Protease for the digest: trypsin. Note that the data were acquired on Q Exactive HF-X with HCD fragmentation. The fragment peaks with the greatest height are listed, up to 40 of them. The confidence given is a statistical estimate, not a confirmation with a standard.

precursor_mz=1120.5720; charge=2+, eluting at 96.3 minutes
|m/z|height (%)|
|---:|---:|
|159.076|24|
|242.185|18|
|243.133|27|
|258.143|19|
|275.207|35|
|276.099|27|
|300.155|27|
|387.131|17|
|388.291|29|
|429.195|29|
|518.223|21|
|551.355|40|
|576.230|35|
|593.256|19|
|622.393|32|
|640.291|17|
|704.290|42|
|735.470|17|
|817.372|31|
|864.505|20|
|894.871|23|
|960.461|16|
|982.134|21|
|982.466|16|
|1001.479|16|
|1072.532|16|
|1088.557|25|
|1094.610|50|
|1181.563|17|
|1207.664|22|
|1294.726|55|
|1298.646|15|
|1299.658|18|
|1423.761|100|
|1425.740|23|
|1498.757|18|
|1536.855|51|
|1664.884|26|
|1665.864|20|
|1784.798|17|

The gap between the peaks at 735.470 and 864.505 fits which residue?
The spacing of 129.035 matches glutamate (E), whose residue mass is 129.043.

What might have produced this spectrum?
- ADLEM(+15.99)QIESLTEELAYLKK (high)

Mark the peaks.
y2 (275.207) | y3 (388.291) | y4 (551.355) | y5 (622.393) | y6 (735.470) | y7 (864.505) | y9 (1094.610) | y11 (1294.726) | y12 (1423.761) | y13 (1536.855) | y14 (1664.884) | b3 (300.155) | b4 (429.195) | b5 (576.230) | b6 (704.290) | b7 (817.372) | b6-CH4SO (640.291) | a2 (159.076) | int LK (242.185) | int LE (243.133) | int M(+15.99)Q (276.099) | int LEM(+15.99)Q (518.223)

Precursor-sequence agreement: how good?
m/z (calc) = 1120.5720; error = 0.0 ppm.

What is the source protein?
Keratin, type I cytoskeletal 10 (KRT10, P13645), residues 267 to 285.

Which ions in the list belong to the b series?
b3, b4, b5, b6 and b7.